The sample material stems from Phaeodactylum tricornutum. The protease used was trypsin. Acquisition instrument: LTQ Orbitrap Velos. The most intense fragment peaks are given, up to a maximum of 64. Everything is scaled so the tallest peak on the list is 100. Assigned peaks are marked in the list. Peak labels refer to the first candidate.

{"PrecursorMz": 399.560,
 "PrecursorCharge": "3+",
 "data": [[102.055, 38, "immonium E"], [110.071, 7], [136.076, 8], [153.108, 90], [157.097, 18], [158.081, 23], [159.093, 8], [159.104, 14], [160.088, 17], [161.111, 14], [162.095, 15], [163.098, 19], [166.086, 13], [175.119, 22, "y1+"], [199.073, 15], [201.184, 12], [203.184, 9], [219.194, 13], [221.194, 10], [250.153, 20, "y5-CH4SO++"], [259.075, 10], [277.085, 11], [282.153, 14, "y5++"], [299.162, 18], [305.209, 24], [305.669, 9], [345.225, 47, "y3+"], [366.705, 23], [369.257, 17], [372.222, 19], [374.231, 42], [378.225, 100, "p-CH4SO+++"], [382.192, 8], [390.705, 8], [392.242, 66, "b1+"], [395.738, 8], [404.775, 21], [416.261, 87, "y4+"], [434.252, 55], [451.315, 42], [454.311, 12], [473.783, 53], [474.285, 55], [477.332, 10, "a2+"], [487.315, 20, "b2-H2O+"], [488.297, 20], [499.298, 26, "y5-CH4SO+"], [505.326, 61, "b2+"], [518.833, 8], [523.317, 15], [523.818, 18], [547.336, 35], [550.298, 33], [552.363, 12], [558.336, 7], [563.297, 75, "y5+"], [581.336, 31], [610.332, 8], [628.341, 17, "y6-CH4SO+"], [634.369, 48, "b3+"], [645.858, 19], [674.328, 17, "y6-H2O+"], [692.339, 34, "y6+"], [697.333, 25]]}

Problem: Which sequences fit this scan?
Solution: (+304.21)-SLEM(+15.99)AGLR
Estimated confidence: near certain, 99%

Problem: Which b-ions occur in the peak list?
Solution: b1, b2 and b3.

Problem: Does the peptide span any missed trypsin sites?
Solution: No missed sites.

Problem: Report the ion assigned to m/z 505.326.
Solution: Identity of m/z 505.326: b2+ - the first 2 residues (SL), charge 1+.